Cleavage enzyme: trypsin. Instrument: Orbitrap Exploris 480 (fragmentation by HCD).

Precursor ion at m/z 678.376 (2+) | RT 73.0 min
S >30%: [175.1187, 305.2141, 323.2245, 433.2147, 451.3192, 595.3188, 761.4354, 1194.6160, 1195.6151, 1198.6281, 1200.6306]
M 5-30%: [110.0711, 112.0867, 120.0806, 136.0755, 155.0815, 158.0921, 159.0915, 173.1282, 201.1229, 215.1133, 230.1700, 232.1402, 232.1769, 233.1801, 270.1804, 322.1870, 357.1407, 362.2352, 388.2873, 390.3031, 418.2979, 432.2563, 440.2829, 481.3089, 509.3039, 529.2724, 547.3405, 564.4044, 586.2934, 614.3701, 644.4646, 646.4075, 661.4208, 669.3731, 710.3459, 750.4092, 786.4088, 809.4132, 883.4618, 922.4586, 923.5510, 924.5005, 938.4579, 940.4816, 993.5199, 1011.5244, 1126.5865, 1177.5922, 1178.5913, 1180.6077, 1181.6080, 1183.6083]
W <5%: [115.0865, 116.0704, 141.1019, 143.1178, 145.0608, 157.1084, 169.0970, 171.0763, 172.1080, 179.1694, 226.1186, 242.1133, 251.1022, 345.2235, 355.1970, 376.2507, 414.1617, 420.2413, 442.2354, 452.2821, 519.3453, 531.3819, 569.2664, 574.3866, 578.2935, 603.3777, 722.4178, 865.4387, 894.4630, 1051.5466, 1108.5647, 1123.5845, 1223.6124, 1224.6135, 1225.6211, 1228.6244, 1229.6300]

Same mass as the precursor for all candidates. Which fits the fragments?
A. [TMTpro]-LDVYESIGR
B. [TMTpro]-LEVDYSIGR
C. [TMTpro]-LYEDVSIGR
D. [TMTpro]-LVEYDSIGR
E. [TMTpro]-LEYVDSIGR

Choice B ([TMTpro]-LEVDYSIGR). Totals of matched b and y ions: 8 for A, 14 for B, 8 for C, 10 for D and 10 for E.

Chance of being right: 0.99
Ions assigned: 112.0867 = immonium R-NH3; 136.0755 = immonium Y; 157.1084 = y1-H2O+; 158.0921 = y1-NH3+; 175.1187 = y1+; 215.1133 = y2-NH3+; 232.1402 = y2+; 305.2141 = tag ion; 345.2235 = y3+; 390.3031 = a1+; 418.2979 = b1+; 432.2563 = y4+; 519.3453 = a2+; 547.3405 = b2+; 578.2935 = y5-NH3+; 595.3188 = y5+; 646.4075 = b3+; 669.3731 = parent-H2O++; 710.3459 = y6+; 761.4354 = b4+; 809.4132 = y7+; 924.5005 = b5+; 938.4579 = y8+; 993.5199 = b6-H2O+; 1011.5244 = b6+